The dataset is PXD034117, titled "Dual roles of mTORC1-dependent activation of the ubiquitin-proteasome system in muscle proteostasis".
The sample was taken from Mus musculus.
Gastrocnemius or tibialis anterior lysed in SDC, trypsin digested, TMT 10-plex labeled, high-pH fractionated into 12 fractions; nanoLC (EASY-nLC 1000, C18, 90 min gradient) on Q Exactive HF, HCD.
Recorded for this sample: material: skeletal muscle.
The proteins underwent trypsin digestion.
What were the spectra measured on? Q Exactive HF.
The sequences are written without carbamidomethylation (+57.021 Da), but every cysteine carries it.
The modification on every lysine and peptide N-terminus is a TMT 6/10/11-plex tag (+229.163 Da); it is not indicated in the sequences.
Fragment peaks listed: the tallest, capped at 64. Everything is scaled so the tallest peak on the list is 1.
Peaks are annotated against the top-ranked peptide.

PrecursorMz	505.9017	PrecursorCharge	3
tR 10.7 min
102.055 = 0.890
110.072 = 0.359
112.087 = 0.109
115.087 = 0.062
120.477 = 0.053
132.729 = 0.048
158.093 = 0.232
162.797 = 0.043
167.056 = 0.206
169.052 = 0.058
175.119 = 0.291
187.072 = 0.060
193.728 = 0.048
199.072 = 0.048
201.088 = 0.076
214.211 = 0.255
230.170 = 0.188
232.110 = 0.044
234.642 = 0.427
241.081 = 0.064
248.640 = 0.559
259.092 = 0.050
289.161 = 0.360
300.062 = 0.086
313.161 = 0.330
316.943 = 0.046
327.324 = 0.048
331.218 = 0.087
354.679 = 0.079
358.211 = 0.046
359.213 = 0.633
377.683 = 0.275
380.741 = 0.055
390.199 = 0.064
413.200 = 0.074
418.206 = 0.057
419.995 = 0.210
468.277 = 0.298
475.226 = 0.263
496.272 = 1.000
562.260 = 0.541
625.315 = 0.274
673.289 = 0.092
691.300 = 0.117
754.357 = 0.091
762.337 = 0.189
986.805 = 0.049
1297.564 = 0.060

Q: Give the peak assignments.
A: 102.055 = Imm-E, 110.072 = Imm-H, 112.087 = Imm-R-NH3, 158.093 = y1-NH3, 175.119 = y1, 187.072 = int. GE, 201.088 = int. EA, 230.170 = tag ion, 241.081 = int. EE-H2O, 248.640 = b2^2, 259.092 = int. EE, 289.161 = y3, 313.161 = b3^2, 331.218 = a1, 359.213 = b1, 377.683 = b4^2, 413.200 = b5^2, 418.206 = y4, 468.277 = a2, 475.226 = y5, 496.272 = b2, 562.260 = y6, 625.315 = b3, 673.289 = y7-H2O, 691.300 = y7, 754.357 = b4, 762.337 = y8

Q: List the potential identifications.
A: EHEEAESGEGGR
Probability: 99%
Competing matches: -

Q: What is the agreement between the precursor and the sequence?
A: Taking 505.9006 as the calculated m/z, the error equals +2.1 ppm.

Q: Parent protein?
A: Solute carrier family 12 member 4 (Slc12a4, Q9JIS8), residues 98 to 109.

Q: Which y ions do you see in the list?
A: y1, y3, y4, y5, y6, y7 and y8.

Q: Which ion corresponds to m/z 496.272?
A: The ion b2 accounts for m/z 496.272: the first 2 residues (EH), charge 1+.